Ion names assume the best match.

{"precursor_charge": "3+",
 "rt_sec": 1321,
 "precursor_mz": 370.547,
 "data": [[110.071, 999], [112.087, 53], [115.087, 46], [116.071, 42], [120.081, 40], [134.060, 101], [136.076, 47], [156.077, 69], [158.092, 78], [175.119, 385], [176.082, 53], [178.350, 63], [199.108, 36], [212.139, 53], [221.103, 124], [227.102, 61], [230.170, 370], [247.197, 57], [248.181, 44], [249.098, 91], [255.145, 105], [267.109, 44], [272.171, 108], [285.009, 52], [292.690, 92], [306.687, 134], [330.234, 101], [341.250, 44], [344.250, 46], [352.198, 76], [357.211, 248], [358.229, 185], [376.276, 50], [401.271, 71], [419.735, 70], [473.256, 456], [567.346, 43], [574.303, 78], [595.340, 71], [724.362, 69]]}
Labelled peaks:
y1: 175.119
y2: 272.171
y6: 724.362
b3^2+: 306.687
b5^2+: 419.735
y1-NH3: 158.092
y2-NH3: 255.145
y3-NH3: 352.198
b3-NH3: 595.340
imm. R-NH3: 112.087
whole tag: 230.170
Top hit: [+229.1629]-RPEEPPR
Probability correct: 95%
Modified residues: a TMT 6/10/11-plex tag on the N-terminus
Molecular formula: C45[13C]4H81N14[15N]O14
Monoisotopic mass: 1108.6192 Da
Explained intensity: 31%
Organism: Mus musculus
Neutral mass: 1108.619 Da
Residues whose order the peaks leave open: P2-E3, E4-P5

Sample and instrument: The study covers Homo sapiens and Mus musculus. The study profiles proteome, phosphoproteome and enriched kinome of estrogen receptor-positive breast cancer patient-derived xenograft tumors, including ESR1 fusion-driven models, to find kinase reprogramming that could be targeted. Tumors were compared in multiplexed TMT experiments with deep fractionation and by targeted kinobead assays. Cryo-pulverized tumors lysed in 8M urea, LysC/trypsin digested, TMT11 labelled, high-pH RP fractionated (96 to 25 fractions); Fe-NTA phosphopeptide enrichment; Easy-nLC 1200 with Orbitrap Fusion Lumos, HCD. Sample details: material: patient-derived xenograft tumor; clinical group: ER-positive breast cancer; fraction: 05. The protease here was trypsin. Fragmentation type: HCD.